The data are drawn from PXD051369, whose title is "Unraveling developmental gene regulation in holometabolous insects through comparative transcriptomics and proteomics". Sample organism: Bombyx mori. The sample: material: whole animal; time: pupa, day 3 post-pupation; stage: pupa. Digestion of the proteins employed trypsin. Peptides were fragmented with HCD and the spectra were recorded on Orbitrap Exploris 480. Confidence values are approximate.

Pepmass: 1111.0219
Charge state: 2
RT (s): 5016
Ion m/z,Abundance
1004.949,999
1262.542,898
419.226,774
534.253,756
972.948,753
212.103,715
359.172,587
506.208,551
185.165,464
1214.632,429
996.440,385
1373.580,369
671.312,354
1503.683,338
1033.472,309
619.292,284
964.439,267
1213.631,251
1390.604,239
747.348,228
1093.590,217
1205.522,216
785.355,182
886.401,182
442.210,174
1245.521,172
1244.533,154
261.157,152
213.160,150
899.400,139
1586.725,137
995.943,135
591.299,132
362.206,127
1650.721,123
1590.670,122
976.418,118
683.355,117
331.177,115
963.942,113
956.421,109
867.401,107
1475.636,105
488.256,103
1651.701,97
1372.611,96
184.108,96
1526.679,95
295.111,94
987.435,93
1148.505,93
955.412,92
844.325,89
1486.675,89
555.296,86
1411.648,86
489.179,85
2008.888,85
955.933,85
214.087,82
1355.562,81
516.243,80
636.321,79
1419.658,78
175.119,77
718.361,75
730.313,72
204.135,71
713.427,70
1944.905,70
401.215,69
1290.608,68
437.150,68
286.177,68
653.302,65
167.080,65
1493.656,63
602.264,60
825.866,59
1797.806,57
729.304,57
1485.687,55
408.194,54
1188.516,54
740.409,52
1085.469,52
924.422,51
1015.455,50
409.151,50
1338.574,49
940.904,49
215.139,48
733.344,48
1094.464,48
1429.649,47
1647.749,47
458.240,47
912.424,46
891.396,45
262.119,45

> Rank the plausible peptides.
VIPNFM(ox)LQGGDFTNHN(deam)GTGGK
Est. probability: 99%

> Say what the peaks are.
m/z 204.135: y2
m/z 261.157: y3
m/z 362.206: y4
m/z 419.226: y5
m/z 534.253: y6
m/z 671.312: y7
m/z 785.355: y8
m/z 886.401: y9
m/z 1033.472: y10
m/z 1148.505: y11
m/z 1205.522: y12
m/z 1262.542: y13
m/z 1390.604: y14
m/z 1503.683: y15
m/z 1650.721: y16
m/z 825.866: y16++
m/z 1797.806: y17
m/z 899.400: y17++
m/z 956.421: y18++
m/z 2008.888: y19
m/z 1004.949: y19++
m/z 213.160: b2
m/z 718.361: b6
m/z 401.215: y5-H2O
m/z 516.243: y6-H2O
m/z 653.302: y7-H2O
m/z 1015.455: y10-H2O
m/z 1244.533: y13-H2O
m/z 1245.521: y13-NH3
m/z 1373.580: y14-NH3
m/z 1485.687: y15-H2O
m/z 1586.725: y16-CH4SO
m/z 867.401: y17-CH4SO++
m/z 924.422: y18-CH4SO++
m/z 972.948: y19-CH4SO++
m/z 995.943: y19-H2O++
m/z 996.440: y19-NH3++
m/z 1419.658: b13-NH3
m/z 185.165: a2
m/z 184.108: int. PN-CO
m/z 212.103: int. PN
m/z 262.119: int. NF
m/z 295.111: int. FM(ox)
m/z 359.172: int. PNF
m/z 408.194: int. FM(ox)L
m/z 506.208: int. PNFM(ox)
m/z 619.292: int. PNFM(ox)L
m/z 747.348: int. PNFM(ox)LQ

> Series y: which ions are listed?
y2, y3, y4, y5, y6, y7, y8, y9, y10, y11, y12, y13, y14, y15, y16, y17, y18 and y19.

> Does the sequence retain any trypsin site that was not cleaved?
None.

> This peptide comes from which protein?
Peptidyl-prolyl cis-trans isomerase (692737, Q56C53), residues 56 to 76 (not unique: other genes encoding it, 1).